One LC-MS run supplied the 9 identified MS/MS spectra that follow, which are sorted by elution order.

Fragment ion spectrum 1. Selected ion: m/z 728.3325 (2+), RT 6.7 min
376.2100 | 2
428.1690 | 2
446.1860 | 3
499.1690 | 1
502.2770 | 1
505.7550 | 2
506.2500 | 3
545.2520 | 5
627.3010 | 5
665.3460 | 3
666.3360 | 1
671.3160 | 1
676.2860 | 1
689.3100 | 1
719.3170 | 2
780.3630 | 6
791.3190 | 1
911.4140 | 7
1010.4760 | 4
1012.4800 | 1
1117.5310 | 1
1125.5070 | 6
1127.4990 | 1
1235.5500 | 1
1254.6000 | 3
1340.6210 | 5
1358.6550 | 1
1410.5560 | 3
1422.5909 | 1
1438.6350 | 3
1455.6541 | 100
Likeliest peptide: DSKDVMDSTTTQK
How sure: 0.99
Molecular formula: C57H98N16O26S
Precursor error: -3.7 ppm
Intensity explained: 86%
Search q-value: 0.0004
From protein: Pre-mRNA-processing-splicing factor 8 (PRPF8, Q6P2Q9)
Matched peaks: {"376.2100": "y3", "665.3460": "y6", "780.3630": "y7", "911.4140": "y8", "1010.4760": "y9", "505.7550": "y9^2", "1125.5070": "y10", "627.3010": "y11^2", "1340.6210": "y12", "446.1860": "b4", "545.2520": "b5", "676.2860": "b6", "791.3190": "b7", "1235.5500": "y11-18", "428.1690": "b4-18", "719.3170": "p-18^2", "1455.6541": "p"}

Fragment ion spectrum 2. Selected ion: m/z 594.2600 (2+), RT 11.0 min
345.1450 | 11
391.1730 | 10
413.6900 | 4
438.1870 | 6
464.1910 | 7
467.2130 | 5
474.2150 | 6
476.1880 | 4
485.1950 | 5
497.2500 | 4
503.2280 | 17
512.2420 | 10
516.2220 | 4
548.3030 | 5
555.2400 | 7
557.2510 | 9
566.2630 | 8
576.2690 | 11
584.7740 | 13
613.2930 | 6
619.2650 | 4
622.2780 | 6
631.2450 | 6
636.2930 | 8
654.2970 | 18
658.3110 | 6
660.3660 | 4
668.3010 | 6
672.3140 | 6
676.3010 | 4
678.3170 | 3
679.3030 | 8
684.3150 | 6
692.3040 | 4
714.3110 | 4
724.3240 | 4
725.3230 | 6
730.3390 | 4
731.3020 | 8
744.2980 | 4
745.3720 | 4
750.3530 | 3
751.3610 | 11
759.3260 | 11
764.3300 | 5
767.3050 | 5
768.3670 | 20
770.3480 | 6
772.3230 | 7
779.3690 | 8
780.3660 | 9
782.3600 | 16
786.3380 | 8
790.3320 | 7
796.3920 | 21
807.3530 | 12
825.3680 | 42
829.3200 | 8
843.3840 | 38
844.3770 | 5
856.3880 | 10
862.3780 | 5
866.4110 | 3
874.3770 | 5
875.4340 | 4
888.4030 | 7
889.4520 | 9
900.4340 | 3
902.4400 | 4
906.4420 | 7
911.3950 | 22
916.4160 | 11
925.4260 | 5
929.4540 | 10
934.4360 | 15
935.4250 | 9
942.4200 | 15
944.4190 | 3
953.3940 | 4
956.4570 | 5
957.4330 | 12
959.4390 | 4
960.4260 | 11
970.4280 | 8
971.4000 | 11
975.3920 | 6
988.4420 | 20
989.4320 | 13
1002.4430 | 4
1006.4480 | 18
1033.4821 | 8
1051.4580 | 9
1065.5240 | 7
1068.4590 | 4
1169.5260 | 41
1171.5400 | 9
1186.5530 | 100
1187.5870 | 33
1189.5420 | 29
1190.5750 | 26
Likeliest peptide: ETKDPTNGYY
How sure: 0.99
Molecular formula: C52H74N12O20
Precursor error: -7.4 ppm
Intensity explained: 22%
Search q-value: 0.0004
From protein: Kin of IRRE-like protein 2 (KIRREL2, Q6UWL6)
Matched peaks: {"345.1450": "y2", "516.2220": "y4", "714.3110": "y6", "829.3200": "y7", "957.4330": "y8", "474.2150": "b4", "672.3140": "b6", "786.3380": "b7", "843.3840": "b8", "1006.4480": "b9", "654.2970": "b6-18", "768.3670": "b7-18", "825.3680": "b8-18", "413.6900": "b8-17^2", "988.4420": "b9-18", "989.4320": "b9-17", "844.3770": "b8 13C"}

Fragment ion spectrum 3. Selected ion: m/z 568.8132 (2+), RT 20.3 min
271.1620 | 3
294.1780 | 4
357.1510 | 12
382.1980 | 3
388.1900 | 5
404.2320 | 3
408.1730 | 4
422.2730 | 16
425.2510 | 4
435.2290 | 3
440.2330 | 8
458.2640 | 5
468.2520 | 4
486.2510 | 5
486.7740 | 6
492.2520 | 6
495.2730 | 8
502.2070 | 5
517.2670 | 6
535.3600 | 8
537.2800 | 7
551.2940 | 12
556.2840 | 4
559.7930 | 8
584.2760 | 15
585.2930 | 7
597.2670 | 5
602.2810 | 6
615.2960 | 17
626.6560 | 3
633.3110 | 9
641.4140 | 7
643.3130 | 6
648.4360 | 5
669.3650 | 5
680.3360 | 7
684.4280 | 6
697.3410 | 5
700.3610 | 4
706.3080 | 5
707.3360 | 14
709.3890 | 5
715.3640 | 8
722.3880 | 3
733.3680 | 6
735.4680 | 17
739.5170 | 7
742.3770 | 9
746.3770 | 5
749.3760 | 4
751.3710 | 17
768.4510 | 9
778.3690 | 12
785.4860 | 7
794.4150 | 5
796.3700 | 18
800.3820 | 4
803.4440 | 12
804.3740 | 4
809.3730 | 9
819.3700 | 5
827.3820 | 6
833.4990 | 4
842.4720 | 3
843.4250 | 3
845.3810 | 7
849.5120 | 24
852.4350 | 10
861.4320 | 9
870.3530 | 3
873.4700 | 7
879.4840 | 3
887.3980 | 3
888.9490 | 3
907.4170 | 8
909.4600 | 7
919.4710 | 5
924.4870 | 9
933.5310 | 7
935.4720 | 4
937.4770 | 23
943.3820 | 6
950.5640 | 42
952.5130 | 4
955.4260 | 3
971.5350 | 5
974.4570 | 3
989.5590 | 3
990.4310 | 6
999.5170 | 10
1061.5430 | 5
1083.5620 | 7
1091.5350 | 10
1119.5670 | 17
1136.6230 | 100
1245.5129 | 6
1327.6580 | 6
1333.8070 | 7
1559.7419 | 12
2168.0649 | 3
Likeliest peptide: GETNSLIKKF
How sure: 0.99
Molecular formula: C51H85N13O16
Precursor error: -10.4 ppm
Intensity explained: 33%
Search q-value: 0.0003
From protein: Toll-like receptor 2 (TLR2, O60603)
Matched peaks: {"294.1780": "y2", "422.2730": "y3", "535.3600": "y4", "648.4360": "y5", "735.4680": "y6", "849.5120": "y7", "425.2510": "y7^2", "950.5640": "y8", "602.2810": "b6", "715.3640": "b7", "843.4250": "b8", "971.5350": "b9", "933.5310": "y8-17", "584.2760": "b6-18", "697.3410": "b7-18", "559.7930": "p-18^2", "1136.6230": "p"}

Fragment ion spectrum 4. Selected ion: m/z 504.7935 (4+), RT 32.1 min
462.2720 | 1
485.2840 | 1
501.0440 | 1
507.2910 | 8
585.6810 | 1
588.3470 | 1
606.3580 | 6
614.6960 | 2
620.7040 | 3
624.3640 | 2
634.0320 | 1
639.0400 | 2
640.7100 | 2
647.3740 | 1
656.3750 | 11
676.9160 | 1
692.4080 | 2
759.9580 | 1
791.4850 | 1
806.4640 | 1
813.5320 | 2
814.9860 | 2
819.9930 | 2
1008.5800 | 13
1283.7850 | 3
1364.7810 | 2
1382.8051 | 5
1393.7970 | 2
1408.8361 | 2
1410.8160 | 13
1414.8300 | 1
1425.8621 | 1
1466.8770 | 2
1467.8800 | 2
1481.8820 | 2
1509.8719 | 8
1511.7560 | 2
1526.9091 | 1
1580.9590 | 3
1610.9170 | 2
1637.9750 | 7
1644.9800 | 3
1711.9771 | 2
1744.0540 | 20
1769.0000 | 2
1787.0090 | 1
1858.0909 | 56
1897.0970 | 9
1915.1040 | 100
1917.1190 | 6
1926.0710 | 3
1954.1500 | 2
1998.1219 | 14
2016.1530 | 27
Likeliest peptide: TGNVSIRGRILSGVVTKMK
How sure: 0.90
Molecular formula: C86H158N28O25S
Precursor error: -11.1 ppm
Intensity explained: 77%
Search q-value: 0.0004
From protein: Small ribosomal subunit protein uS17 (RPS11, P62280)
Matched peaks: {"507.2910": "y4", "606.3580": "y5", "1644.9800": "y15", "1744.0540": "y16", "1858.0909": "y17", "1915.1040": "y18", "639.0400": "y18^3", "656.3750": "b13^2", "1410.8160": "b14", "1509.8719": "b15", "1610.9170": "b16", "588.3470": "y5-18", "1897.0970": "y18-18", "647.3740": "b13-18^2", "1382.8051": "a14", "1481.8820": "a15", "1008.5800": "p^2", "2016.1530": "p"}

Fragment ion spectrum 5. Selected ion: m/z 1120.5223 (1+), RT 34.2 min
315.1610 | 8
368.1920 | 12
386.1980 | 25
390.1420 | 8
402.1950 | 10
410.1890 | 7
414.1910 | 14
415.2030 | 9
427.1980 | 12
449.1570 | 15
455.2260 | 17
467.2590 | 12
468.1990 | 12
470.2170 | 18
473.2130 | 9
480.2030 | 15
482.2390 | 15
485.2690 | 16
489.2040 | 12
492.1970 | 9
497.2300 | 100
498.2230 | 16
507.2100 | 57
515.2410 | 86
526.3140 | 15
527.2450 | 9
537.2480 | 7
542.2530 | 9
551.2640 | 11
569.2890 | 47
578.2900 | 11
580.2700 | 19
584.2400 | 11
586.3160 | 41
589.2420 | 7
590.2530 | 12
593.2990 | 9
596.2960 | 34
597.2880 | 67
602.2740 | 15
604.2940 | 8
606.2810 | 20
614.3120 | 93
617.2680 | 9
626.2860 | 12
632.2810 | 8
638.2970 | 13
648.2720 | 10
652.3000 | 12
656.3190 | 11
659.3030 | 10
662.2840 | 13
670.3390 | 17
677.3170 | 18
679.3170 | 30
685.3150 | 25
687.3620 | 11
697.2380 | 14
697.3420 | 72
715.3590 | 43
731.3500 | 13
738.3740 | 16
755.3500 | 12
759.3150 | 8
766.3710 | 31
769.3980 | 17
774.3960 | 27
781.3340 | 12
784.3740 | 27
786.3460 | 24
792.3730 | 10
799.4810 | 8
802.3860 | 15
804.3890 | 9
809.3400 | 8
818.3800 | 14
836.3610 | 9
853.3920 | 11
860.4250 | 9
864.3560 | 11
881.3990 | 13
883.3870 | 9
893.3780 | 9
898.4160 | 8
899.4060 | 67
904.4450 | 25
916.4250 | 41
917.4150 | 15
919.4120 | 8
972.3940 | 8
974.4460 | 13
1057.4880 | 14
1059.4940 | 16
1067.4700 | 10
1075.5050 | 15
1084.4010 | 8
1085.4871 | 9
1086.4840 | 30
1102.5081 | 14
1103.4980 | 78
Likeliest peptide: ESLNAVTSNW
How sure: 0.99
Molecular formula: C48H73N13O18
Precursor error: -4.1 ppm
Intensity explained: 52%
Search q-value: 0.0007
From protein: Utrophin (UTRN, P46939)
Matched peaks: {"507.2100": "y4", "606.2810": "y5", "677.3170": "y6", "904.4450": "y8", "515.2410": "b5", "614.3120": "b6", "715.3590": "b7", "802.3860": "b8", "916.4250": "b9", "489.2040": "y4-18", "659.3030": "y6-18", "974.4460": "y9-17", "497.2300": "b5-18", "596.2960": "b6-18", "597.2880": "b6-17", "697.3420": "b7-18", "784.3740": "b8-18", "898.4160": "b9-18", "899.4060": "b9-17", "586.3160": "a6", "687.3620": "a7", "774.3960": "a8", "1102.5081": "p-18", "1103.4980": "p-17", "315.1610": "SLN internal", "386.1980": "SLNA internal", "402.1950": "VTSN internal", "917.4150": "b9 13C"}

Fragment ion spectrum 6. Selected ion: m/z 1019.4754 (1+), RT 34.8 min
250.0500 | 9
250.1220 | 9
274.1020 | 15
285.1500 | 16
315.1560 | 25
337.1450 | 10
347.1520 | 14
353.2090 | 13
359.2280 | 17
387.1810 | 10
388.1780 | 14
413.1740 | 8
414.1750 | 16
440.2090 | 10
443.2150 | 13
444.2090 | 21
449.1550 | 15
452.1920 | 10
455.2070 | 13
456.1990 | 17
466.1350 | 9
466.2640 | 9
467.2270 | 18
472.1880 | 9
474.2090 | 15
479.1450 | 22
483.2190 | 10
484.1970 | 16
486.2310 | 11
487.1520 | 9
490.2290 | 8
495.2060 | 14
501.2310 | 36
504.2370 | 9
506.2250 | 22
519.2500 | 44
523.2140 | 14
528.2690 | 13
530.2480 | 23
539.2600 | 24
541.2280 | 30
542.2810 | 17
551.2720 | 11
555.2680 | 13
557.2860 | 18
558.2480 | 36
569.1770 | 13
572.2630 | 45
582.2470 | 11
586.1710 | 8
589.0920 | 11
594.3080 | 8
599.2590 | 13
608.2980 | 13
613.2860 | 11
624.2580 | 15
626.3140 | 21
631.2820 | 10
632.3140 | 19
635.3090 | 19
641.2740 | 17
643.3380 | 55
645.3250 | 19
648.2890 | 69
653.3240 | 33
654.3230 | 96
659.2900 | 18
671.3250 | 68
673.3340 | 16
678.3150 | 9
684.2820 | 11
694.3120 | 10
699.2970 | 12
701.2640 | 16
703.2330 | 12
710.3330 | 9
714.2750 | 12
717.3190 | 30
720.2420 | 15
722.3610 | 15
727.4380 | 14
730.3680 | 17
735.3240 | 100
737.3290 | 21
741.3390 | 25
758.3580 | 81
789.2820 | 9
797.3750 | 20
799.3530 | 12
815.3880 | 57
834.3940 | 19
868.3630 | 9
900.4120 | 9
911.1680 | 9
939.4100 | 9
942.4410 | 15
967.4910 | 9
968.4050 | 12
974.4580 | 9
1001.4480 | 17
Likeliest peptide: NAVSEGLSGW
How sure: 0.99
Molecular formula: C44H66N12O16
Precursor error: -3.8 ppm
Intensity explained: 42%
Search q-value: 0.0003
From protein: Ankyrin repeat and KH domain-containing protein 1 (ANKHD1, Q8IWZ3)
Matched peaks: {"519.2500": "y5", "648.2890": "y6", "735.3240": "y7", "834.3940": "y8", "285.1500": "b3", "501.2310": "b5", "558.2480": "b6", "671.3250": "b7", "758.3580": "b8", "815.3880": "b9", "717.3190": "y7-18", "483.2190": "b5-18", "484.1970": "b5-17", "541.2280": "b6-17", "653.3240": "b7-18", "741.3390": "b8-17", "797.3750": "b9-18", "530.2480": "a6", "643.3380": "a7", "730.3680": "a8", "1001.4480": "p-18", "274.1020": "SEG internal", "387.1810": "AVSE internal"}

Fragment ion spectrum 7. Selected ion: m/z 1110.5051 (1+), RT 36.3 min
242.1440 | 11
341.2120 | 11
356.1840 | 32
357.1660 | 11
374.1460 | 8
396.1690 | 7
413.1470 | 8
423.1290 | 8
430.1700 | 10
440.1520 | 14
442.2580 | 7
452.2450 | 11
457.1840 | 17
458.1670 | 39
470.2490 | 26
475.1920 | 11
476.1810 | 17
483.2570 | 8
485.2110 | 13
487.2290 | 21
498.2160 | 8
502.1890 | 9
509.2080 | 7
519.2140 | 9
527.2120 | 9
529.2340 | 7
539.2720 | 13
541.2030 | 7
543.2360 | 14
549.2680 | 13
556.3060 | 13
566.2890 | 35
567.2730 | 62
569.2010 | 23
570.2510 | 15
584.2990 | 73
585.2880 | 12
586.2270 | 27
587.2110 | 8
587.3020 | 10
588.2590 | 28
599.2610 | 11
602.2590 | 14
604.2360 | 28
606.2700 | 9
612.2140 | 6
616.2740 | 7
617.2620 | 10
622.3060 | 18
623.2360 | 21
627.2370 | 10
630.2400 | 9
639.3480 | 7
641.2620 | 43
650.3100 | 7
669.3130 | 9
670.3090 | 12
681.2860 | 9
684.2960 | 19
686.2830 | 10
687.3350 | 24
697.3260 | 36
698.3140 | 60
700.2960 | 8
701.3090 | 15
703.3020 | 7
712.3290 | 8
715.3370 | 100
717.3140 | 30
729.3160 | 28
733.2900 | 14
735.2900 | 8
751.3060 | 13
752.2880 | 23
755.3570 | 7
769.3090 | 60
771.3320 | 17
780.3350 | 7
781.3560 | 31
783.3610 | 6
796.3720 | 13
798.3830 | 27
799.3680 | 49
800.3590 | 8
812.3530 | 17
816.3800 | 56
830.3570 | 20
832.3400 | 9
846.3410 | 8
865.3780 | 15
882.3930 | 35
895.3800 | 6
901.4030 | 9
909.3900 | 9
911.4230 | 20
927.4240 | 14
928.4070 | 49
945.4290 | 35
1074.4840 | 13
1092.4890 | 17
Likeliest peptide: EVIQNMTEF
How sure: 0.99
Molecular formula: C48H75N11O17S
Precursor error: -7.6 ppm
Intensity explained: 56%
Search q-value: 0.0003
From protein: Insulin-degrading enzyme (IDE, P14735)
Matched peaks: {"396.1690": "y3", "527.2120": "y4", "641.2620": "y5", "769.3090": "y6", "882.3930": "y7", "470.2490": "b4", "584.2990": "b5", "715.3370": "b6", "816.3800": "b7", "945.4290": "b8", "509.2080": "y4-18", "623.2360": "y5-18", "751.3060": "y6-18", "752.2880": "y6-17", "865.3780": "y7-17", "452.2450": "b4-18", "566.2890": "b5-18", "567.2730": "b5-17", "697.3260": "b6-18", "698.3140": "b6-17", "798.3830": "b7-18", "799.3680": "b7-17", "927.4240": "b8-18", "928.4070": "b8-17", "442.2580": "a4", "556.3060": "a5", "687.3350": "a6", "1092.4890": "p-18", "242.1440": "IQ internal", "341.2120": "VIQ internal", "356.1840": "IQN internal", "374.1460": "QNM internal", "475.1920": "QNMT internal", "476.1810": "NMTE internal", "487.2290": "IQNM internal", "800.3590": "b7-17 13C"}

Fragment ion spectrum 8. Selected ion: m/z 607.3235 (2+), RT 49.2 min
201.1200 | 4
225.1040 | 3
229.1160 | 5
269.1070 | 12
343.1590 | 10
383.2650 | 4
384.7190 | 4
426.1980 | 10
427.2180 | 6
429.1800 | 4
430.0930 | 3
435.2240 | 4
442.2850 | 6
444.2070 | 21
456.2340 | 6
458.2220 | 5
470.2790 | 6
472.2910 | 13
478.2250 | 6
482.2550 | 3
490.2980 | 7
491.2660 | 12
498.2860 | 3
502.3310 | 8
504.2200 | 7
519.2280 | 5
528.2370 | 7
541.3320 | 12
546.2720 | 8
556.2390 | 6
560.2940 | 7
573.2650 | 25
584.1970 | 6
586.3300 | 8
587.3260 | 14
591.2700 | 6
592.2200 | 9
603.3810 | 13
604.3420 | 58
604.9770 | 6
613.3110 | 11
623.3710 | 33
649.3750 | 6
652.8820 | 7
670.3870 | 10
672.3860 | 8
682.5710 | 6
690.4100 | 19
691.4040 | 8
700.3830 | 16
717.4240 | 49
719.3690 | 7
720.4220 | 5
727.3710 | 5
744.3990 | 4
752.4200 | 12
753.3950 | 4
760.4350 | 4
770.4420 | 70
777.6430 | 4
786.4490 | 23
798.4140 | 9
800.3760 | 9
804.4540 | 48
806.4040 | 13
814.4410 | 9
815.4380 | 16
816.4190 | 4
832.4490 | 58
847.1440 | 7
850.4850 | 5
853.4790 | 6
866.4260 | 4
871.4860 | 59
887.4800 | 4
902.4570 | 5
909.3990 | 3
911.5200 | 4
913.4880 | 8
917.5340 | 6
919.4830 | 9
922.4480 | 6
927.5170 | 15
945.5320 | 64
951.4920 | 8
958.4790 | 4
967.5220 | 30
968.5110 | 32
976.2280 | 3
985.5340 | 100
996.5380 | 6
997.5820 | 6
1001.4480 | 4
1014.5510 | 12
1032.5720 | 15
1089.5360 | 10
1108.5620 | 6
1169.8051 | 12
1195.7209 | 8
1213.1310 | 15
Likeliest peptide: DINTFKLLSY
How sure: 0.99
Molecular formula: C57H88N12O17
Precursor error: -5.4 ppm
Intensity explained: 53%
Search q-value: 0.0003
From protein: MICOS complex subunit MIC60 (IMMT, Q16891)
Matched peaks: {"269.1070": "y2", "623.3710": "y5", "770.4420": "y6", "871.4860": "y7", "985.5340": "y8", "229.1160": "b2", "343.1590": "b3", "444.2070": "b4", "591.2700": "b5", "719.3690": "b6", "832.4490": "b7", "945.5320": "b8", "1032.5720": "b9", "752.4200": "y6-18", "853.4790": "y7-18", "967.5220": "y8-18", "968.5110": "y8-17", "426.1980": "b4-18", "573.2650": "b5-18", "814.4410": "b7-18", "815.4380": "b7-17", "927.5170": "b8-18", "1014.5510": "b9-18", "201.1200": "a2", "804.4540": "a7", "917.5340": "a8", "490.2980": "TFKL internal", "502.3310": "FKLL internal"}

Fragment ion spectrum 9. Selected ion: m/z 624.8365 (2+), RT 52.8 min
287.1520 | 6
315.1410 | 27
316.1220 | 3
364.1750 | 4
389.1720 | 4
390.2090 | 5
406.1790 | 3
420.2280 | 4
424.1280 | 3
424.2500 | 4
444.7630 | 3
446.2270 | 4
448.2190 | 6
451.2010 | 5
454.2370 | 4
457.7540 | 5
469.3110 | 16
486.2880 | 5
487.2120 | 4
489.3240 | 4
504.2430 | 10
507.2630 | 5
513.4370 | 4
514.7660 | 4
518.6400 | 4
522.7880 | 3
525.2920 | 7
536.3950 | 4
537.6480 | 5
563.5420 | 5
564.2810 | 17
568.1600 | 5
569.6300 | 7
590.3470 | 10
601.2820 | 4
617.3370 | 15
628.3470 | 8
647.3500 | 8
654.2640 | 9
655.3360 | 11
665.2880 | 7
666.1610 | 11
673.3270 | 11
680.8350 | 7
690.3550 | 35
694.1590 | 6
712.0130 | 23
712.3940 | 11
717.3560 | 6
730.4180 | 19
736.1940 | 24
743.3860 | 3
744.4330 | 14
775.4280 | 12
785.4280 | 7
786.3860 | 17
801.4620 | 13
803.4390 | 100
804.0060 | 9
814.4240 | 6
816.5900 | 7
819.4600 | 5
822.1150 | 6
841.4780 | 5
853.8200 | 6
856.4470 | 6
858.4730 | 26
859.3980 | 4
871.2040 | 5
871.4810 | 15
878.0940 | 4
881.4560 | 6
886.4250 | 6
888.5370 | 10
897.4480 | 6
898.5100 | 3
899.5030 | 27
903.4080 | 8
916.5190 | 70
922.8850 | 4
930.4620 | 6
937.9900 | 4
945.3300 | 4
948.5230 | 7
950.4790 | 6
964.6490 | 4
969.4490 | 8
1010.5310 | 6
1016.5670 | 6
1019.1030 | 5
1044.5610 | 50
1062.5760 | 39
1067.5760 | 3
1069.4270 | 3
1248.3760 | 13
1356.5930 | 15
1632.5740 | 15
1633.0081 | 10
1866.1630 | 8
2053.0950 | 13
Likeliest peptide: SVNFKNILQW
How sure: 0.99
Molecular formula: C59H89N15O15
Precursor error: -6.2 ppm
Intensity explained: 42%
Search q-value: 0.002
From protein: Interleukin-10 receptor subunit beta (IL10RB, Q08334)
Matched peaks: {"446.2270": "y3", "801.4620": "y6", "948.5230": "y7", "1062.5760": "y8", "448.2190": "b4", "690.3550": "b6", "803.4390": "b7", "916.5190": "b8", "1044.5610": "b9", "522.7880": "b9^2", "315.1410": "y2-18", "316.1220": "y2-17", "673.3270": "b6-17", "785.4280": "b7-18", "898.5100": "b8-18", "899.5030": "b8-17", "420.2280": "a4", "888.5370": "a8", "390.2090": "NFK internal", "469.3110": "KNIL internal"}

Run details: Sample source (organism): Homo sapiens. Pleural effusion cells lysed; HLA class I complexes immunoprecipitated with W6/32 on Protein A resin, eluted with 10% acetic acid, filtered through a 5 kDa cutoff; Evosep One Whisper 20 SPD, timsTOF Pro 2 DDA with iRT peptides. Experimental condition: material: pleural effusion cells; clinical group: epithelioid malignant pleural mesothelioma; extract: HLA class I peptides (W6/32 immunoprecipitation). The peptides went into the measurement without being digested by a protease. Tandem mass spectra were obtained on Bruker Daltonics timsTOF series.